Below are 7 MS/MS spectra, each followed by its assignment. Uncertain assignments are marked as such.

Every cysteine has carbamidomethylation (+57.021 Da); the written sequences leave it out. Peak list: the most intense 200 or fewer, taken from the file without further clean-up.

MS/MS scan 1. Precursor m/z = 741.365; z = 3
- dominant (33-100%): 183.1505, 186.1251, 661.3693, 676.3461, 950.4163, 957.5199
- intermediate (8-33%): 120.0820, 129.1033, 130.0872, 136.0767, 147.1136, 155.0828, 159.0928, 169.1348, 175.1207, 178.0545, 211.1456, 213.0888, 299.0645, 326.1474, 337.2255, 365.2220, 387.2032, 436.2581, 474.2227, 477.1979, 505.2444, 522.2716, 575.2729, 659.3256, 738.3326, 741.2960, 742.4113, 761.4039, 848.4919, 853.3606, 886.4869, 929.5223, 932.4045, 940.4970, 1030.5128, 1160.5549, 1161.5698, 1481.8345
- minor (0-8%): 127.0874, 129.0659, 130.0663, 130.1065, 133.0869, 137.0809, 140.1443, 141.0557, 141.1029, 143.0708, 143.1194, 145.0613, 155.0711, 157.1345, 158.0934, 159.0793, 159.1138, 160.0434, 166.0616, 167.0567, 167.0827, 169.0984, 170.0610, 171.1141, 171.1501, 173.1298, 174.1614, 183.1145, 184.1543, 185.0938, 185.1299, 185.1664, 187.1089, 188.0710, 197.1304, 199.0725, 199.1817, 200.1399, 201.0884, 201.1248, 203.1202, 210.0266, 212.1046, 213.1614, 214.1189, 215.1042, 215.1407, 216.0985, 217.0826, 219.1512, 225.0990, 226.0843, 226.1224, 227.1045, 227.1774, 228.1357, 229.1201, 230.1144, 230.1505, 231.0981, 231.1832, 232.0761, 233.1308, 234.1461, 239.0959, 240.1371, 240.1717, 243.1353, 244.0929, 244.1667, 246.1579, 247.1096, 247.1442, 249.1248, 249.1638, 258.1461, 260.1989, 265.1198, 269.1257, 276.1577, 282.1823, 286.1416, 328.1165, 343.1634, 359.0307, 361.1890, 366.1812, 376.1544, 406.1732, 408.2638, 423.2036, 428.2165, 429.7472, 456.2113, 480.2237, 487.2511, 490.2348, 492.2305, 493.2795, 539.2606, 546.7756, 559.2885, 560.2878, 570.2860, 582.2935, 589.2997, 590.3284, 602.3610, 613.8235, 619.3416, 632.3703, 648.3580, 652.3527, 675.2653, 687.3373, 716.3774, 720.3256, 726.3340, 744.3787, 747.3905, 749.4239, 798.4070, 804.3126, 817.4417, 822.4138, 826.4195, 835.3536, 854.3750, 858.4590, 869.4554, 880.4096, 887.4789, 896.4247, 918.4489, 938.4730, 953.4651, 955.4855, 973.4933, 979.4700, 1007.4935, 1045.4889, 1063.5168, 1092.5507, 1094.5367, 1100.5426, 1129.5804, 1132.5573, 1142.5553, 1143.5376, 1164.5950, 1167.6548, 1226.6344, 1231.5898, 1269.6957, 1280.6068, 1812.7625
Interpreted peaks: nothing assigned
Sequence: not identified

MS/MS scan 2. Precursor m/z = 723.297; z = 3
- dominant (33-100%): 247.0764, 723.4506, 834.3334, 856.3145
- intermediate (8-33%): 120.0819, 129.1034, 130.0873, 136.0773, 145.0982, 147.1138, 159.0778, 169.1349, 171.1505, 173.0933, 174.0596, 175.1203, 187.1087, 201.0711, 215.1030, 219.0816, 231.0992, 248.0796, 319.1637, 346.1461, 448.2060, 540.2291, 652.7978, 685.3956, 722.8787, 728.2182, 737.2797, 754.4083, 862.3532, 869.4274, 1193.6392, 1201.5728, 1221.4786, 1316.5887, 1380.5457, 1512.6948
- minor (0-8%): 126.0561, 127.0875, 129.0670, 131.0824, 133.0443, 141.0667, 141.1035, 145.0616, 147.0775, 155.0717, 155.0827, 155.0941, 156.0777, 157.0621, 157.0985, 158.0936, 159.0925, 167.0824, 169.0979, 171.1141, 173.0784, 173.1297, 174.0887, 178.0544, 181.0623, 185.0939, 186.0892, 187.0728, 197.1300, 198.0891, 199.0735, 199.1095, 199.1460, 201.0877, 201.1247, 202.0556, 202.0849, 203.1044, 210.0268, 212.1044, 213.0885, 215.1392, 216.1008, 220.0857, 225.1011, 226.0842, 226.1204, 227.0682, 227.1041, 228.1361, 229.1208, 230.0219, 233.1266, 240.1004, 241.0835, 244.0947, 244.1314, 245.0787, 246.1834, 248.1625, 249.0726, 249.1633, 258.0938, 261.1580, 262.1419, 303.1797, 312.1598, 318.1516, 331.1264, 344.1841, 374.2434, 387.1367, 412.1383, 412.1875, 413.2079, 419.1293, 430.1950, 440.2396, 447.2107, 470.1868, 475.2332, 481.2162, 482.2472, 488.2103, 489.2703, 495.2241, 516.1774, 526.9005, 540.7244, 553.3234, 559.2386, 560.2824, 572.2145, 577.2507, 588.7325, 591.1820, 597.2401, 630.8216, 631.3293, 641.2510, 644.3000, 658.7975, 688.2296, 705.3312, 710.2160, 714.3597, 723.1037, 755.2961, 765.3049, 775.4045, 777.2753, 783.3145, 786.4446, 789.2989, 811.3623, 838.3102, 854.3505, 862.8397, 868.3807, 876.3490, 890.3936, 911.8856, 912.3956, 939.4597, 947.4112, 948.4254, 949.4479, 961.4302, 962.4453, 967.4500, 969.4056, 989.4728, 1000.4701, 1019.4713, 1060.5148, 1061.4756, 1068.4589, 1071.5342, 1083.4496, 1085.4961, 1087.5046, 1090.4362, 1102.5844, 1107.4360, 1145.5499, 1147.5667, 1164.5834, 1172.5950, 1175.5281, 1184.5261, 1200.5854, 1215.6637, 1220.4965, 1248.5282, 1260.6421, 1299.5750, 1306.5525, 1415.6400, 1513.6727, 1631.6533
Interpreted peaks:
- 129.1034: y1-H2O
- 130.0873: y1-NH3
- 133.0443: imm(C(cam))
- 147.1138: y1
- 198.0891: int(GTG-H2O)
- 216.1008: int(GTG)
- 219.0816: a2
- 220.0857: a2 iso1
- 244.1314: y2-H2O
- 247.0764: b2
- 248.0796: b2 iso1
- 262.1419: y2
- 318.1516: a3
- 319.1637: y3
- 346.1461: b3
- 430.1950: y4-H2O
- 448.2060: y4
- 705.3312: b13^2
- 710.2160: int(PCE[Cation:Na]EGD)
- 783.3145: y13^2
- 838.3102: y7-H2O
- 856.3145: y7
- 862.3532: y15^2
- 911.8856: y16^2
- 961.4302: y17^2
- 969.4056: y8
- 1083.4496: y9
- 1220.4965: y10
- 1380.5457: y11
Sequence: MDVVGTGQCHNIPCEEGDK and a sodium ion in place of a proton (+21.982 Da), position not fixed by the fragments
Chance of being right: 90%
Could also be: none found

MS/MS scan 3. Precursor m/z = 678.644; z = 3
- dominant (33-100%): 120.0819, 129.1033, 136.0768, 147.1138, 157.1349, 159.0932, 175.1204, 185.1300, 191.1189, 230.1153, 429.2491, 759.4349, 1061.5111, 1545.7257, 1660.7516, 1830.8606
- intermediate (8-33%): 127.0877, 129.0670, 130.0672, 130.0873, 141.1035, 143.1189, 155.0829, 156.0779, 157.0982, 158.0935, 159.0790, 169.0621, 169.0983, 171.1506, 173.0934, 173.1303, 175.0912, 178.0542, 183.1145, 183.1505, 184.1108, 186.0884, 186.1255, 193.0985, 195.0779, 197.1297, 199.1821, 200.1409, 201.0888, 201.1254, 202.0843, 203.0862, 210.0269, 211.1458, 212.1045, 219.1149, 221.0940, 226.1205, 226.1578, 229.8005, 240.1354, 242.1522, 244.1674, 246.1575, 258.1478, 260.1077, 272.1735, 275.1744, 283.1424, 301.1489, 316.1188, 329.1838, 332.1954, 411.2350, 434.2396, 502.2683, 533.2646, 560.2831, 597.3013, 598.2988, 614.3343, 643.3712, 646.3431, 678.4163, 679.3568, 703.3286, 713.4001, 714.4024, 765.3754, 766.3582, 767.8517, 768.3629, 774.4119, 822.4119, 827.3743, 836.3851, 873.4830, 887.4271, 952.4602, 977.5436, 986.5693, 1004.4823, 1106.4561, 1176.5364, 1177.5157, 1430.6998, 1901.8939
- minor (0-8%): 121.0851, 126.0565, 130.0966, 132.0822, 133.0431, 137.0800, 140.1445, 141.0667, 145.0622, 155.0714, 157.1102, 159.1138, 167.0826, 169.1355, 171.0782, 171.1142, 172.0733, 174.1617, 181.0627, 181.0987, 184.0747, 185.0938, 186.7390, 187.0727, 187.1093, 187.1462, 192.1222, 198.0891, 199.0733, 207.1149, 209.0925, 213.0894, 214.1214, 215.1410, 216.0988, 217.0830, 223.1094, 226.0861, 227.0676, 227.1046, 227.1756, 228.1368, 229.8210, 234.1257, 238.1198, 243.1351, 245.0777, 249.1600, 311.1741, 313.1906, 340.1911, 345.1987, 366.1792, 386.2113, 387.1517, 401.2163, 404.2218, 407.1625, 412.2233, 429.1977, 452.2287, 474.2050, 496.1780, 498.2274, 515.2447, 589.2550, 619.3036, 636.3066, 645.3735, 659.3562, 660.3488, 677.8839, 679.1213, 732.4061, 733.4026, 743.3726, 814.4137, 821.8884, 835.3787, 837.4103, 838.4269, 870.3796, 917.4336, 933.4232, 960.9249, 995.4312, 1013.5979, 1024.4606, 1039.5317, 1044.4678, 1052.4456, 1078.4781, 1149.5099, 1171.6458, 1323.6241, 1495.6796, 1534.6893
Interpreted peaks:
- 120.0819: imm(F)
- 121.0851: imm(F) iso1
- 129.1033: y1-H2O
- 130.0873: y1-NH3
- 147.1138: y1
- 157.1349: a2
- 185.1300: b2
- 226.1205: int(GPA)
- 240.1354: int(PAA)
- 258.1478: y2-NH3
- 275.1744: y2
- 283.1424: int(APN)
- 316.1188: int(AED)
- 332.1954: y3
- 387.1517: int(AEDA)
- 411.2350: y4-H2O
- 412.2233: y4-NH3
- 429.1977: b4
- 429.2491: y4
- 474.2050: int(PNFD)
- 597.3013: y6-NH3
- 614.3343: y6
- 767.8517: y15^2
- 836.3851: y8
- 960.9249: y19^2
- 1004.4823: y10
- 1044.4678: y11-NH3
- 1061.5111: y11
- 1176.5364: y12
- 1323.6241: y13
- 1534.6893: y15
Sequence: LAEDAPNFDGPAAEGQPGQK with a sodium ion in place of a proton (+21.982 Da) (unlocalised)
Chance of being right: 90%
Could also be: none found

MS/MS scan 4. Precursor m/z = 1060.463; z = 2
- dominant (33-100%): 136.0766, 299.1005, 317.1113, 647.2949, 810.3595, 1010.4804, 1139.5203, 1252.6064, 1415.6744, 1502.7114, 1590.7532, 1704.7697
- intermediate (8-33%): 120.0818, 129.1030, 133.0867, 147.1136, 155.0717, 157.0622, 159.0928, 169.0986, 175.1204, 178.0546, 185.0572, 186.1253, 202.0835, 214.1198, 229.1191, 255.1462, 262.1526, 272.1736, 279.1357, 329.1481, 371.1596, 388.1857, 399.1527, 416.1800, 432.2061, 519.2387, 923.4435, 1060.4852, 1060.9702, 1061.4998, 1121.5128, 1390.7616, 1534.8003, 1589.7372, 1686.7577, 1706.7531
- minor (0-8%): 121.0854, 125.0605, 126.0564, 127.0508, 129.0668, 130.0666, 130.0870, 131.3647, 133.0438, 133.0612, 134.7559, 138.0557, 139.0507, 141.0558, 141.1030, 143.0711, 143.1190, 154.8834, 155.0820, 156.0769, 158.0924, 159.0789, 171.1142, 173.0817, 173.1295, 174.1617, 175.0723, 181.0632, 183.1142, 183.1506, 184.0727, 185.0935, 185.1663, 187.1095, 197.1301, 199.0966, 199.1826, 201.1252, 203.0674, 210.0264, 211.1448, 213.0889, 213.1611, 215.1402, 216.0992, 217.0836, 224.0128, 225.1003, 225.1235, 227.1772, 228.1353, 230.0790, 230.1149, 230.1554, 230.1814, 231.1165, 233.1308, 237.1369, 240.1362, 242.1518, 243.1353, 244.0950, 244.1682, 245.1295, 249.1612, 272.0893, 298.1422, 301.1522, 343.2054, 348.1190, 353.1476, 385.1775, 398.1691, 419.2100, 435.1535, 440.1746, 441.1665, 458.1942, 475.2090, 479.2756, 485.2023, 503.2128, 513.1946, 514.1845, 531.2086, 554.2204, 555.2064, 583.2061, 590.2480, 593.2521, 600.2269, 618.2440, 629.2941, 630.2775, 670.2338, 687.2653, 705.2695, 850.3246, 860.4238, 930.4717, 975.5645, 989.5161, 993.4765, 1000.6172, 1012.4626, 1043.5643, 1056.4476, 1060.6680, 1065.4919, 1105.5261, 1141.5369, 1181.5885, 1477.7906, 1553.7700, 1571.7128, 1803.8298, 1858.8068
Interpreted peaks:
- 133.0438: imm(C(cam))
- 136.0766: imm(Y)
- 157.0622: int(SS-H2O)
- 158.0924: y1-NH3
- 173.1295: int(SL-CO)
- 175.0723: int(SS)
- 175.1204: y1
- 183.1142: int(SL-H2O)
- 184.0727: b2-H2O
- 185.0572: b2-NH3
- 201.1252: int(SL)
- 202.0835: b2
- 203.0674: int(SN[Deamidated])
- 215.1402: int(LE-CO)
- 216.0992: int(QS)
- 217.0836: int(ES)
- 225.1235: int(LE-H2O)
- 243.1353: int(LE)
- 255.1462: y2-NH3
- 272.1736: y2
- 299.1005: b3-H2O
- 317.1113: b3
- 388.1857: a4
- 398.1691: b4-H2O
- 399.1527: b4-NH3
- 416.1800: b4
- 432.2061: y3
- 503.2128: a5
- 513.1946: b5-H2O
- 514.1845: b5-NH3
- 519.2387: y4
- 531.2086: b5
- 590.2480: a6
- 600.2269: b6-H2O
- 618.2440: b6
- 629.2941: y5-H2O
- 630.2775: y5-NH3
- 647.2949: y5
- 687.2653: b7-H2O
- 705.2695: b7
- 810.3595: y6
- 850.3246: b8-H2O
- 923.4435: y7
- 1010.4804: y8
- 1121.5128: y9-H2O
- 1139.5203: y9
- 1252.6064: y10
- 1415.6744: y11
- 1502.7114: y12
- 1571.7128: y13-H2O
- 1589.7372: y13
- 1590.7532: y13 iso1
- 1686.7577: y14-H2O
- 1704.7697: y14
- 1803.8298: y15
Sequence: NSN[Deamidated]VDSSYLESLYQSCPR
Chance of being right: 75%
Could also be: N[Deamidated]SNVDSSYLESLYQSCPR - 25%
Same sequence; the site is what is uncertain.

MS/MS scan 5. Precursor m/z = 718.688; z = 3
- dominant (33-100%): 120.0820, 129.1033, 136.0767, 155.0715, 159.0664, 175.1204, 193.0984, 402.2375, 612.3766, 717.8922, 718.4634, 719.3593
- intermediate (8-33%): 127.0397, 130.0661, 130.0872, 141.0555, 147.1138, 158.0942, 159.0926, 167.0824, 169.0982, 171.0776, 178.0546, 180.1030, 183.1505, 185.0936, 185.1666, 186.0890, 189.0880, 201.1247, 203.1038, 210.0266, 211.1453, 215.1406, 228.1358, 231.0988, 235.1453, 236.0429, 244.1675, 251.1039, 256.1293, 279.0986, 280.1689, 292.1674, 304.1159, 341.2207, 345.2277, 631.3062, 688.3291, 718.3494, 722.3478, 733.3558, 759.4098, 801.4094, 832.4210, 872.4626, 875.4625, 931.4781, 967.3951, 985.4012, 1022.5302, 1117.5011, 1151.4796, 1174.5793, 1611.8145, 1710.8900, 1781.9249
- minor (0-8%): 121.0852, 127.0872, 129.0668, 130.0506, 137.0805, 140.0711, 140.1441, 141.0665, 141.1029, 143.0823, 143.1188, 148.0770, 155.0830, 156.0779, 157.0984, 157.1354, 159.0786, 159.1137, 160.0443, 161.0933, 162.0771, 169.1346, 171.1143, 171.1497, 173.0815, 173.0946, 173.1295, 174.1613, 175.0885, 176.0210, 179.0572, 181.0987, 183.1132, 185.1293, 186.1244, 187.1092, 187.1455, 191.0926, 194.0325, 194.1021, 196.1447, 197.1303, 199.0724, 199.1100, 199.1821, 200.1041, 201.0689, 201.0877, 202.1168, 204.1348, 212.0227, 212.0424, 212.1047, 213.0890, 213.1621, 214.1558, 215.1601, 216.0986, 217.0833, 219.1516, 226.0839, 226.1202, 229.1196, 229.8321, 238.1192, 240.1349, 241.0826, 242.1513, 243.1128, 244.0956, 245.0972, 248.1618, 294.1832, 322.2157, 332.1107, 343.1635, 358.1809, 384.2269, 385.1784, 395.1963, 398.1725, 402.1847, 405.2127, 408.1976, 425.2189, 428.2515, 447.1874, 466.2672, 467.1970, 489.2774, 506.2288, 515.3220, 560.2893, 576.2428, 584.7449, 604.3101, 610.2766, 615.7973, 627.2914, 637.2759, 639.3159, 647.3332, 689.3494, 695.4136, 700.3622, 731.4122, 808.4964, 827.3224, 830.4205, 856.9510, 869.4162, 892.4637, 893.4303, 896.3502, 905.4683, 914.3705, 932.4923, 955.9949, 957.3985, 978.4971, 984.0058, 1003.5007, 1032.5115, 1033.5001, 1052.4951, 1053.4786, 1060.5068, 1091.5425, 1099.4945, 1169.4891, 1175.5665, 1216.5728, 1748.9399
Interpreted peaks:
- 129.1033: y1-H2O
- 130.0872: y1-NH3
- 147.1138: y1
- 161.0933: a2
- 171.0776: b2-H2O
- 189.0880: b2
- 248.1618: y2
- 304.1159: b3
- 384.2269: y4-H2O
- 402.2375: y4
- 515.3220: y5
- 576.2428: b12-H2O^2
- 612.3766: y6
- 695.4136: y7-CH4SO
- 759.4098: y7
- 808.4964: y8-CH4SO
- 896.3502: b9-H2O
- 914.3705: b9
- 967.3951: b10-H2O
- 985.4012: b10
- 1151.4796: b12-H2O
- 1169.4891: b12
Sequence: TSN[Deamidated]SQHGNSAPSLLM[Oxidation]PLPGTK
Chance of being right: 75%
Could also be: TSNSQHGN[Deamidated]SAPSLLM[Oxidation]PLPGTK - 10%
Same sequence; the site is what is uncertain.

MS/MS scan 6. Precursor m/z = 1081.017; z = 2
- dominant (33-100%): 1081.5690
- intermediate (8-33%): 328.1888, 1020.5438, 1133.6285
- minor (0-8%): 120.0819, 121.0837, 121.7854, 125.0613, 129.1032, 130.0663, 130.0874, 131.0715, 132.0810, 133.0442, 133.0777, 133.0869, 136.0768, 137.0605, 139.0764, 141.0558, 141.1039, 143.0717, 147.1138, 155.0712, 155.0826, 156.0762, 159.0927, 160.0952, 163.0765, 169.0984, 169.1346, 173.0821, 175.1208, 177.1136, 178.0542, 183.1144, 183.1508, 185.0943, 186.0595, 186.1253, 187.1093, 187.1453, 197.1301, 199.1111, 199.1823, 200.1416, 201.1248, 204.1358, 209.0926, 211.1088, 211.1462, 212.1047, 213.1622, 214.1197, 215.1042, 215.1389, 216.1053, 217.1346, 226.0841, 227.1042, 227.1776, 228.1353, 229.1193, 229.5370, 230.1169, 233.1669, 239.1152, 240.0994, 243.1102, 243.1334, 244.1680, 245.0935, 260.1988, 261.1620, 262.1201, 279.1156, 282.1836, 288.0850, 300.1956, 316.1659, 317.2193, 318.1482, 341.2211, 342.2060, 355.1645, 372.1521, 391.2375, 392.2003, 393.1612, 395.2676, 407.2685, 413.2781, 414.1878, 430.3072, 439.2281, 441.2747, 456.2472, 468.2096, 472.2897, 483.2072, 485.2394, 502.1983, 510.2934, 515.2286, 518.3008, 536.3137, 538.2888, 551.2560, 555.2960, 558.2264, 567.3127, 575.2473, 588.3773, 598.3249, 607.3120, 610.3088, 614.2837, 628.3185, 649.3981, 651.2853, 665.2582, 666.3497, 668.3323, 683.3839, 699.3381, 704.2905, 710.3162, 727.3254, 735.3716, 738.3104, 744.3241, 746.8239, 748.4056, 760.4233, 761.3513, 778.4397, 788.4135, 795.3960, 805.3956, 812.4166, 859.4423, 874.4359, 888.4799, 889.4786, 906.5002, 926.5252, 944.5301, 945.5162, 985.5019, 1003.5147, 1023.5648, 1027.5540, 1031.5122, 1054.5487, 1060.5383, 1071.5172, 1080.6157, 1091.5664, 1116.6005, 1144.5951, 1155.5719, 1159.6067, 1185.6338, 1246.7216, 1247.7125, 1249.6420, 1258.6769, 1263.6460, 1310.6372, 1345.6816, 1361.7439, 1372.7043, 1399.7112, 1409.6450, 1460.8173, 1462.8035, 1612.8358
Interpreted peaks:
- 120.0819: imm(F)
- 121.0837: imm(F) iso1
- 129.1032: y1-H2O
- 130.0874: y1-NH3
- 133.0442: imm(C(cam))
- 147.1138: y1
- 186.1253: y2-H2O
- 187.1093: y2-NH3
- 204.1358: y2
- 233.1669: a2
- 261.1620: b2
- 300.1956: y3-NH3
- 317.2193: y3
- 392.2003: b3
- 413.2781: y4-NH3
- 430.3072: y4
- 588.3773: y6
- 748.4056: y7
- 926.5252: y9-H2O
- 944.5301: y9
- 1091.5664: y10
- 1185.6338: y12-CH4SO
- 1249.6420: y12
Sequence: IFMFNVCGTM[Oxidation]PVCGTILGK
Chance of being right: 90%
Could also be: none found

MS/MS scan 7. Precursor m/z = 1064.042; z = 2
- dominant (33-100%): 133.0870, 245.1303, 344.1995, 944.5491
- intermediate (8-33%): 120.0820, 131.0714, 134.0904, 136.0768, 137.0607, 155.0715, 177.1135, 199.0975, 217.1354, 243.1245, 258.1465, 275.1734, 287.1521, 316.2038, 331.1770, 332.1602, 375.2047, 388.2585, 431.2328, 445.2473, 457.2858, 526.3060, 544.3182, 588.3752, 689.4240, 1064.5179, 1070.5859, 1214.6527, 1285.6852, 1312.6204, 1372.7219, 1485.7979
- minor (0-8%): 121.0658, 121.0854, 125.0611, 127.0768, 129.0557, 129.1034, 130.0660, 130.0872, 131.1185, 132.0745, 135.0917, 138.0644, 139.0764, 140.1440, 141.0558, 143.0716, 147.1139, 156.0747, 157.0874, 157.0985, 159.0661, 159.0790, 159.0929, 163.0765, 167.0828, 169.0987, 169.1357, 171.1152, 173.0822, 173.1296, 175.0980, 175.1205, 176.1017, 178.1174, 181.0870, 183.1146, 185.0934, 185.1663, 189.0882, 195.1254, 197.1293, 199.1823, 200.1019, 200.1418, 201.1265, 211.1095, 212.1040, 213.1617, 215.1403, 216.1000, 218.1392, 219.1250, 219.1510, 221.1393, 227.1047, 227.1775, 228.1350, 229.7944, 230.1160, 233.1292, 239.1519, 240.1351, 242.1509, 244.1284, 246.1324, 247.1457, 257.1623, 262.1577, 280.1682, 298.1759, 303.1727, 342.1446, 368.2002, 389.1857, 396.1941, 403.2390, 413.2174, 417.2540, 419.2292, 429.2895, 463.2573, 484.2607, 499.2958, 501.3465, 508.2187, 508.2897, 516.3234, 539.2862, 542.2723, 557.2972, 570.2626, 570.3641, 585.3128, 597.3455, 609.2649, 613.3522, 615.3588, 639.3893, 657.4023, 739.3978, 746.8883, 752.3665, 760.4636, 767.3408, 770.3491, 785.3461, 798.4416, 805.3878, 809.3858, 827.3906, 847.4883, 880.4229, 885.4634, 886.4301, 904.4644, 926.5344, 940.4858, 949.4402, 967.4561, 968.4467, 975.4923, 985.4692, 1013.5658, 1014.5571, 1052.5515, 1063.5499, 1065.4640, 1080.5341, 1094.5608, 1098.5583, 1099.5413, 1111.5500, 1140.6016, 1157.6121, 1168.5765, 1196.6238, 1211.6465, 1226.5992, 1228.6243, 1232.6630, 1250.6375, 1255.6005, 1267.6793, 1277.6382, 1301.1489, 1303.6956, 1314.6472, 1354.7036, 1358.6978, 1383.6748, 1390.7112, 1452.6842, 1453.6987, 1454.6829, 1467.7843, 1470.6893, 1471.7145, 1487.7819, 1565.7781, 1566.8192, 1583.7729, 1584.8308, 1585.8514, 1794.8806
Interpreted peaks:
- 120.0820: imm(F)
- 121.0854: imm(F) iso1
- 129.1034: y1-H2O
- 130.0872: y1-NH3
- 147.1139: y1
- 173.1296: a2
- 183.1146: b2-H2O
- 201.1265: b2
- 216.1000: int(SAG)
- 257.1623: y2-H2O
- 258.1465: y2-NH3
- 275.1734: y2
- 280.1682: b3-H2O
- 298.1759: b3
- 332.1602: int(SPF)
- 344.1995: int(PFV)
- 388.2585: y3
- 417.2540: a4
- 431.2328: int(SPFV)
- 445.2473: b4
- 457.2858: int(PFVL)
- 501.3465: y4
- 516.3234: a5
- 526.3060: b5-H2O
- 544.3182: b5
- 557.2972: int(PSATSI)
- 570.3641: y5-H2O
- 588.3752: y5
- 615.3588: int(PFVLSA)
- 639.3893: b6-H2O
- 657.4023: b6
- 689.4240: y6
- 760.4636: y7
- 847.4883: y8
- 926.5344: y9-H2O
- 944.5491: y9
- 1013.5658: y10-H3PO4
- 1070.5859: y11-H3PO4
- 1111.5500: y10
- 1157.6121: y12-H3PO4
- 1168.5765: y11
- 1214.6527: y13-H3PO4
- 1255.6005: y12
- 1285.6852: y14-H3PO4
- 1312.6204: y13
- 1372.7219: y15-H3PO4
- 1383.6748: y14
- 1452.6842: y15-H2O
- 1453.6987: y15-H2O iso1
- 1470.6893: y15
- 1485.7979: y16-H3PO4
- 1565.7781: y16-H2O
- 1583.7729: y16
Sequence: LSPFVLSAGSGS[Phospho]PSATSILQK
Chance of being right: 90%
Could also be: LSPFVLSAGS[Phospho]GSPSATSILQK - 5%
Same sequence; the site is what is uncertain.

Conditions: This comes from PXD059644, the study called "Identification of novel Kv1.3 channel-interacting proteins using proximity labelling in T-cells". The sample analysed here came from Homo sapiens. Proximity-labelling proteomics to find proteins interacting with the Kv1.3 potassium channel in Jurkat T cells. TurboID was fused to the N or C terminus of Kv1.3, or to a C-terminal fusion lacking the PDZ-binding motif, and stably expressed. Biotinylated proteins (streptavidin pull-down) and whole-cell proteomes were compared with untransduced control cells (n=3 per group). Cleavage enzyme: trypsin. Instrument = Q Exactive. Fragments with a clear isotope pattern were recalculated as singly charged ions.